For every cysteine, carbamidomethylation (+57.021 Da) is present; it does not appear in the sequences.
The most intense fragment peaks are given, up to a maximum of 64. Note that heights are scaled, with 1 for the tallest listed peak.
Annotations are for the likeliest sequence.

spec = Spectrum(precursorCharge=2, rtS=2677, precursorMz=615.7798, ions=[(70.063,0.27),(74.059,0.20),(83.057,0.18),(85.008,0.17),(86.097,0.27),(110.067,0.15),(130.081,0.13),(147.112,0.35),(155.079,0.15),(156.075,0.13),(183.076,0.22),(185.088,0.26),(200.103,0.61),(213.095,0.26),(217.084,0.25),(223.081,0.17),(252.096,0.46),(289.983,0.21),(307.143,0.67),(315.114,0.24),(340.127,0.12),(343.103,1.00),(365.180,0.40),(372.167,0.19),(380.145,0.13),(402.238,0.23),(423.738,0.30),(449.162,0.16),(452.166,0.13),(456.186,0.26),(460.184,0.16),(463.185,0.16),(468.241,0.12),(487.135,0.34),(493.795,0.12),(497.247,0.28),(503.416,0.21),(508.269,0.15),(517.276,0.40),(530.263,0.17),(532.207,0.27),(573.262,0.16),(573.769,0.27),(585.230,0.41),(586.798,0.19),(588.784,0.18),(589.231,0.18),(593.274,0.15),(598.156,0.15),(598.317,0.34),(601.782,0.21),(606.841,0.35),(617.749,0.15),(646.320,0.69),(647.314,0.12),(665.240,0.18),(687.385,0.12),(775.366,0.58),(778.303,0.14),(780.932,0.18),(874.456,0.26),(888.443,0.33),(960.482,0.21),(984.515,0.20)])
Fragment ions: b3 at 343.103 | y5 at 646.320 | y2 at 307.143 | y6 at 775.366 | b5 at 585.230 | y4 at 517.276 | y1 at 147.112 | y7 at 888.443 | immonium P at 70.063 | CLEE internal at 532.207 | immonium L/I at 86.097 | b4 at 456.186 | a3 at 315.114 | b2 at 183.076 | y9^2 at 573.262 | a2 at 155.079
Suggested sequence: (+27.99)-GPCLEEPICK
Match confidence: good, 90%
Alternatives: none
Mods: formylation on the N-terminus
Monoisotopic mass: 1229.5420 Da
Precursor error: +2.4 ppm
Share of listed intensity explained: 38%
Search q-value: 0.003
Protein match: PLAT domain-containing protein (L484_003952, W9RJ27)
Residues: 91-100
Neutral mass: 1229.545 Da
Residues whose order the peaks leave open: P7-I8

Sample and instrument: Sample organism: Morus alba. Recorded for this sample: material: suspension culture cells; extract: total protein, phenol extraction, tryptic digest; time: 24 h. Cleaved with trypsin. Spectra were recorded on 6550 iFunnel Q-TOF LC/MS using CID fragmentation.